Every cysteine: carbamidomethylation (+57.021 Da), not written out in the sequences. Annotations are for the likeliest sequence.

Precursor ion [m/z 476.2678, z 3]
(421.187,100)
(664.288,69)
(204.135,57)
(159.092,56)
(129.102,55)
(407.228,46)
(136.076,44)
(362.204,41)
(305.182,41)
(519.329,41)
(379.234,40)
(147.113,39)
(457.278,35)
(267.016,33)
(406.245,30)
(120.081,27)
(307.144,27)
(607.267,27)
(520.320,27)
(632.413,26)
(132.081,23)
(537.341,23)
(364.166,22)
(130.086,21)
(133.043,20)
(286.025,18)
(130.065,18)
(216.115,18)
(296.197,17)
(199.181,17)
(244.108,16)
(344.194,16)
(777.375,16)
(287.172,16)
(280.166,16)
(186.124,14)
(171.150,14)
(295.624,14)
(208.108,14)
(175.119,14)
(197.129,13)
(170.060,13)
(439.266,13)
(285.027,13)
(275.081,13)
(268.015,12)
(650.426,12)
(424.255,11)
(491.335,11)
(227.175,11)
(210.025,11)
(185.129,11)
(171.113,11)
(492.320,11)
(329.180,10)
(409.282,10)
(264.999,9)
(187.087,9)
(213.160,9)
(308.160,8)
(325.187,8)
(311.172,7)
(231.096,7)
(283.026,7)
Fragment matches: [(147.113, "y1 +K"), (307.144, "y2 +C"), (364.166, "y3 +G"), (421.187, "y4 +G"), (607.267, "y5 +W"), (664.288, "y6 +G"), (777.375, "y7 +L"), (325.187, "b3 +QPV"), (424.255, "b4 +V"), (537.341, "b5 +I"), (650.426, "b6 +L"), (129.102, "y1-H2O"), (130.086, "y1-NH3"), (295.624, "y5-NH3++"), (208.108, "b2-H2O"), (308.160, "b3-NH3"), (406.245, "b4-H2O"), (407.228, "b4-NH3"), (519.329, "b5-H2O"), (520.320, "b5-NH3"), (632.413, "b6-H2O"), (171.113, "internal LG"), (197.129, "internal PV"), (199.181, "internal IL-CO"), (213.160, "internal VI"), (216.115, "internal GW-CO"), (227.175, "internal IL"), (244.108, "internal GW"), (275.081, "internal GGC"), (296.197, "internal PVV"), (409.282, "internal PVVI"), (133.043, "Imm-C(cam)"), (159.092, "Imm-W")]
Best match: QPVVILLGWGGCK - confident, 99%
Formula: C66H107N17O16S
Calculated monoisotopic mass: 1425.7802 Da
Share of listed intensity explained: 58%
Bonds covered: 10 of 12
Protein's organism: Homo sapiens
Order not shown by the fragments: Q1-V3

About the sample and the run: Sample species: Homo sapiens. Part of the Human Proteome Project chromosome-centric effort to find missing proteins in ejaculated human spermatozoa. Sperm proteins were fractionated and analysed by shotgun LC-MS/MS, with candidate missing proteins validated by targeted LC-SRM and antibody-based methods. Recorded for this sample: material: ejaculated spermatozoa. For digestion, trypsin was used. The experiment used HCD for fragmentation.